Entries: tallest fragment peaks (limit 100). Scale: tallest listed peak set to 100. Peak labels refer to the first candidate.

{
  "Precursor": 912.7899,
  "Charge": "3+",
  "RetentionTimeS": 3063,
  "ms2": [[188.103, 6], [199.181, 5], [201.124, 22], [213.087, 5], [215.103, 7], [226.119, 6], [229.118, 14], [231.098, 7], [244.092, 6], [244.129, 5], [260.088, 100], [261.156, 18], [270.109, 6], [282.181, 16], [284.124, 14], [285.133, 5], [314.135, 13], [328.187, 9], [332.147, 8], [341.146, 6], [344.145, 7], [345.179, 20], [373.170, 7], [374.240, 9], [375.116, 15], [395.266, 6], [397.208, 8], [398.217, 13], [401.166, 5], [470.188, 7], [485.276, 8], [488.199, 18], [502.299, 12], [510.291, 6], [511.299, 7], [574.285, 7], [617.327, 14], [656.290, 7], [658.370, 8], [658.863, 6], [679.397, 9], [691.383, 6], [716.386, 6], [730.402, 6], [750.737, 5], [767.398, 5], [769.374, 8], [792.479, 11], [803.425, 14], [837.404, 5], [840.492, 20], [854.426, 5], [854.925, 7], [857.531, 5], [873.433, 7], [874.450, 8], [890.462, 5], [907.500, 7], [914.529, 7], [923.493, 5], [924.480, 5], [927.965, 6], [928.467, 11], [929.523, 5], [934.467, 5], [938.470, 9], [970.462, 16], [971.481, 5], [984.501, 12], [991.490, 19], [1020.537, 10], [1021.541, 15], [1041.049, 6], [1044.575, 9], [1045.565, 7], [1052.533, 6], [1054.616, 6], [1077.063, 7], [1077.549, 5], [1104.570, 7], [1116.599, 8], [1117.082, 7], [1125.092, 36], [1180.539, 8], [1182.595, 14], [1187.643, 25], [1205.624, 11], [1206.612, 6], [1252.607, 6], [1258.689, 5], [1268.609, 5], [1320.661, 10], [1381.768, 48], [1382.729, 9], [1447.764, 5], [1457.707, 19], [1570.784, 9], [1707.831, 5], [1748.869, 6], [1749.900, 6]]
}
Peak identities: 244.13 -> y2-17; 260.09 -> b3; 261.16 -> y2; 282.18 -> internal-PAI; 284.12 -> internal-DPA; 344.15 -> internal-DID; 345.18 -> a4; 373.17 -> b4; 374.24 -> y3; 395.27 -> internal-PAII; 397.21 -> internal-IDPA; 398.22 -> internal-IFH; 401.17 -> internal-GDID; 470.19 -> b5-18; 485.28 -> y4-17; 488.20 -> b5; 502.30 -> y4; 617.33 -> y5; 656.29 -> b7; 679.40 -> internal-PAIIFH; 716.39 -> y6; 769.37 -> b8; 803.43 -> y7; 854.43 -> y15^2; 854.93 -> y15^2 isotope; 927.97 -> y16^2; 928.47 -> y16^2 isotope; 934.47 -> y8; 984.50 -> y17^2; 991.49 -> y9; 1041.05 -> y18^2; 1104.57 -> y10; 1125.09 -> y20^2; 1182.60 -> y21^2; 1205.62 -> y11; 1320.66 -> y12; 1457.71 -> y13; 1570.78 -> y14; 1707.83 -> y15
Interpretation: SGDIDPAIIFHLHDTLGMSVDQINK, secure, 99%
Modified residues: none; Elemental formula: C120H190N32O39S; Calculated monoisotopic mass: 2735.3589 Da; Precursor error: -4.0 ppm; Intensity explained: 49%; Bonds covered: 20 of 24; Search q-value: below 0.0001; Measured neutral mass: 2735.348 Da; Order taken from the database: S1-D3, P6-A7, N24-K25

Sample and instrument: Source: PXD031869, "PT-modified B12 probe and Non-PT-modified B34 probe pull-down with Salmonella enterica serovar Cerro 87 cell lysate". The material is from Salmonella enterica subsp. enterica serovar Cerro. Conditions of this sample: strain: Cerro 87; material: cell lysate pull-down; medium: LB; treatment: PT-modified DNA probe B12 pull-down. The enzyme used for digestion was trypsin. Spectrometer: Q Exactive.